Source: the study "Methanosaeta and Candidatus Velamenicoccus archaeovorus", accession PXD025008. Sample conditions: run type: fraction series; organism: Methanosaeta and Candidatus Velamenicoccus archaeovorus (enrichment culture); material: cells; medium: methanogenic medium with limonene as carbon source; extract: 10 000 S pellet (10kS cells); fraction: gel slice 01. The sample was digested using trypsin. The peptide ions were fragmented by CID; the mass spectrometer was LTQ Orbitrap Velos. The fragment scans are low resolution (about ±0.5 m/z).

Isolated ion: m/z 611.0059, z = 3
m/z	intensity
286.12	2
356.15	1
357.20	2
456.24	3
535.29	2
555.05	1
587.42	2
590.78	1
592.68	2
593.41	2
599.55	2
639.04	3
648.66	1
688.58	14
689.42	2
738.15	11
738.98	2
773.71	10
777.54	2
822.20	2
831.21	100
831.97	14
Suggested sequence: AVDAVVEELKELSTSIK
Match confidence: 99%
Mods: none | Formula: C80H139N19O29 | Calculated monoisotopic mass: 1829.9986 Da | Precursor mass error: -1.5 ppm | Backbone bonds with an ion: 6 of 16 | Observed mass: 1829.996 Da
Annotated peaks:
| m/z | ion |
|---|---|
| 831.21 | y15++ |
| 688.58 | y12++ |
| 738.15 | y13++ |
| 773.71 | y14++ |
| 639.04 | y11++ |
| 456.24 | b5+ |
| 535.29 | y5+ |
| 286.12 | b3+ |
| 357.20 | b4+ |